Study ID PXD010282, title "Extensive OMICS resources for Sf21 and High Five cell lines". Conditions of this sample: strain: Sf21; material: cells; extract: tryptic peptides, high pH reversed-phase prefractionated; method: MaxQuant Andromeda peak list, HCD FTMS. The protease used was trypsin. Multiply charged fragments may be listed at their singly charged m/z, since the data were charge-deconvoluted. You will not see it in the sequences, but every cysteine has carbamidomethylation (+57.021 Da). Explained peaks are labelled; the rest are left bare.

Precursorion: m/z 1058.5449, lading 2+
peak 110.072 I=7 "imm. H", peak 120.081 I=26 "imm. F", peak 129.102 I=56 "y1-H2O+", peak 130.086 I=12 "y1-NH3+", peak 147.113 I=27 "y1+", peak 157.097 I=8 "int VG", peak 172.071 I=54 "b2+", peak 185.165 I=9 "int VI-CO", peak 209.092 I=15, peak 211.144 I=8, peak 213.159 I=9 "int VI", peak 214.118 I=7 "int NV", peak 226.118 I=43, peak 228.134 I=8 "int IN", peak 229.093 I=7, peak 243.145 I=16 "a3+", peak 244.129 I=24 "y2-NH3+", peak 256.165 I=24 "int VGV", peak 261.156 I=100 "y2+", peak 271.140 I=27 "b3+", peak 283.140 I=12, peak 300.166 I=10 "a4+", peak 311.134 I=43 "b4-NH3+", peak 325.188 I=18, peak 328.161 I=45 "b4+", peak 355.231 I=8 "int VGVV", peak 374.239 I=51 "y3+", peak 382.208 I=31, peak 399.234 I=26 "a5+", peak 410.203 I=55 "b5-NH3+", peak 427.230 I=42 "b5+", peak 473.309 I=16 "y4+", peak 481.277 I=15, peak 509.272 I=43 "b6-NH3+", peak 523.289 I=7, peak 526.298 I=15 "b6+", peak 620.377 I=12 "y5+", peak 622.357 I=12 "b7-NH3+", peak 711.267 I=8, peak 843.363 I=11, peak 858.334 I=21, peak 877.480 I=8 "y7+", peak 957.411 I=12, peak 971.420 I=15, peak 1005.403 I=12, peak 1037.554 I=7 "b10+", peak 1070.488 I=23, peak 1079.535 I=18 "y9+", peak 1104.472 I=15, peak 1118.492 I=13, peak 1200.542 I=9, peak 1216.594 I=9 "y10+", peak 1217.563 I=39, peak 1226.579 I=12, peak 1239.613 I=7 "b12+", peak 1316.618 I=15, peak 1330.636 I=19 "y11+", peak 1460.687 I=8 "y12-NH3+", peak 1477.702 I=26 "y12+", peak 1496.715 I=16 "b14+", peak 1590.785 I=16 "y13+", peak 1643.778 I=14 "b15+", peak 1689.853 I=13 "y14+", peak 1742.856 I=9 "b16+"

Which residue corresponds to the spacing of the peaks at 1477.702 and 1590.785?
Spacing 113.083 -> leucine or isoleucine (L/I), residue mass 113.084.

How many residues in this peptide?
Number of residues: 19.

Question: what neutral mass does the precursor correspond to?
First m/z − 1.00728, then × 2: 2115.075 Da.

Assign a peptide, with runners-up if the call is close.
  GNVGVVIFNHSDQEFVINK, 98%

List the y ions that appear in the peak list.
y1, y2, y3, y4, y5, y7, y9, y10, y11, y12, y13 and y14.

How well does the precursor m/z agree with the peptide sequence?
Against the calculated m/z of 1058.5447, the error is +0.2 ppm.

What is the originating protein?
Deoxyuridine 5'-triphosphate nucleotidohydrolase (LOC118278241, A0A9R0ESG6, Spodoptera frugiperda), residues 89 to 107.